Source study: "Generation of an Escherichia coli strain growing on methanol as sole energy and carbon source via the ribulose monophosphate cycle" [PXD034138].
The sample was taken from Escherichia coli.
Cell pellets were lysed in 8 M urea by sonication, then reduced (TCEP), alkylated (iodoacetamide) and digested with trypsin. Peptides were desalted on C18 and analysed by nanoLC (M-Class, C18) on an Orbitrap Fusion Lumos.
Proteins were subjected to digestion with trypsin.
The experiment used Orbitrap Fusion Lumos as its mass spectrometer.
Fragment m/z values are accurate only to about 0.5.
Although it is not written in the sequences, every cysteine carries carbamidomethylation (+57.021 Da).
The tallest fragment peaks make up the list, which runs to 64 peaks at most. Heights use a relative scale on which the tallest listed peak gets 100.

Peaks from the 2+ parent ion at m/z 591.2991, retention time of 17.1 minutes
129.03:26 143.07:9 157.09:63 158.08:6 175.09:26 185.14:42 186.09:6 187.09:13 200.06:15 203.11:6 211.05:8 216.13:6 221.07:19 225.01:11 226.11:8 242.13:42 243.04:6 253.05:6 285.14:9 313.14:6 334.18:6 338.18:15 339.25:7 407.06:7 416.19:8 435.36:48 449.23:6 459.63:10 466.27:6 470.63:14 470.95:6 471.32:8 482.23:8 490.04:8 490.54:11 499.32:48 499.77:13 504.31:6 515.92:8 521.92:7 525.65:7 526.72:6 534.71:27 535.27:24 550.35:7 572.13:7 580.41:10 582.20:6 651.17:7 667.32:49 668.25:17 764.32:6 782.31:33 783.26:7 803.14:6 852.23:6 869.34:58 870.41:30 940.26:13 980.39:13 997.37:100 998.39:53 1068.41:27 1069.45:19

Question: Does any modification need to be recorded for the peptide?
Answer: No, none.

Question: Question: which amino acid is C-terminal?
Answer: Arginine, symbol R.

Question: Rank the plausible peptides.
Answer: LAGASDSNKYR - high

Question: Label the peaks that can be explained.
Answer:
| m/z | ion |
|---|---|
| 157.09 | a2 or y1-H2O |
| 175.09 | y1 |
| 185.14 | b2 |
| 242.13 | b3 |
| 285.14 | a4 |
| 313.14 | b4 |
| 334.18 | y5 2+ |
| 338.18 | y2 |
| 435.36 | y7 2+ |
| 449.23 | y3-NH3 |
| 466.27 | y3 |
| 470.63 | y8 2+ |
| 499.32 | y9 2+ |
| 534.71 | y10 2+ |
| 580.41 | y4 |
| 667.32 | y5 |
| 668.25 | y5 M+1 |
| 764.32 | y6-H2O |
| 782.31 | y6 |
| 783.26 | y6 M+1 |
| 869.34 | y7 |
| 870.41 | y7 M+1 |
| 980.39 | y9-NH3 |
| 997.37 | y9 |
| 998.39 | y9 M+1 |
| 1068.41 | y10 |
| 1069.45 | y10 M+1 |

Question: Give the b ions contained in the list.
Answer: b2, b3 and b4.

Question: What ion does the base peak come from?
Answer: The identity of the m/z 997.37 peak is y9: the last 9 residues (GASDSNKYR), charge 1+.